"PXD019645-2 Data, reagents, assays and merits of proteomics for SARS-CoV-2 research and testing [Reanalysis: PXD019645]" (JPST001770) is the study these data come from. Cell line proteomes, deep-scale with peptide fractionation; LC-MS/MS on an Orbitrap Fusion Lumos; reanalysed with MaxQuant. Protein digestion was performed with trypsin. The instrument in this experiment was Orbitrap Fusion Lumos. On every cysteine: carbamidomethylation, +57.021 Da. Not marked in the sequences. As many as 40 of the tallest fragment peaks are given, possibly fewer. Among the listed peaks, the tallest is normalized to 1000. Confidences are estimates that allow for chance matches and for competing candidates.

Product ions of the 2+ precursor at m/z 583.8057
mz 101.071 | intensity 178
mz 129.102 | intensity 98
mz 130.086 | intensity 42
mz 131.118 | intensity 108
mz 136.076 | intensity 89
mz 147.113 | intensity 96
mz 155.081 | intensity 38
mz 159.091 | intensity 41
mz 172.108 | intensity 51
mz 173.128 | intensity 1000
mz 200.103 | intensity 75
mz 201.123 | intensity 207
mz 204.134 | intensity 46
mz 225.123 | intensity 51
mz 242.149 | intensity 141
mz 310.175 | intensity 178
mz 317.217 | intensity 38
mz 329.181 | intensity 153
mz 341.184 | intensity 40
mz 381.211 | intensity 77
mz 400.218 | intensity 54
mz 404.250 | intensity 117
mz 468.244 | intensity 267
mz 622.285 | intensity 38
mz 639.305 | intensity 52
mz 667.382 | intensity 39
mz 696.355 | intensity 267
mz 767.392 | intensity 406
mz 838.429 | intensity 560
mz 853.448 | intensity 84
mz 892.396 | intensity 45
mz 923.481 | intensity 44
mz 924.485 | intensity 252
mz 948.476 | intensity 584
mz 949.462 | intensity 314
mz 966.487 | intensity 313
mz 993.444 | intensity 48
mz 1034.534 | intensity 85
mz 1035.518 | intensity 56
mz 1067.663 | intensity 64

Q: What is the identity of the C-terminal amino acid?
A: K, that is, lysine.

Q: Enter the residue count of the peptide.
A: 11 residues long.

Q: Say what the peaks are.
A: Imm-Q at 101.071, y1-H2O at 129.102, y1-NH3 at 130.086, Imm-Y at 136.076, y1 at 147.113, internal-QA-CO at 172.108, a2 at 173.128, internal-QA at 200.103, b2 at 201.123, internal-IQ at 242.149, y2 at 310.175, b3 at 329.181, y3 at 381.211, b4 at 400.218, y4 at 468.244, y6 at 696.355, y7 at 767.392, y8 at 838.429, y9-H2O at 948.476, y9-NH3 at 949.462, y9 at 966.487

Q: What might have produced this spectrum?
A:
1. SIQAALDSAYK (confidence 0.99)

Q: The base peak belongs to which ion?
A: The ion observed at m/z 173.128 is a2. It represents the first 2 residues (SI), charge 1+, minus CO.

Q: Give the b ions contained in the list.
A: b2, b3 and b4.

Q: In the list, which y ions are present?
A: y1, y2, y3, y4, y6, y7, y8 and y9.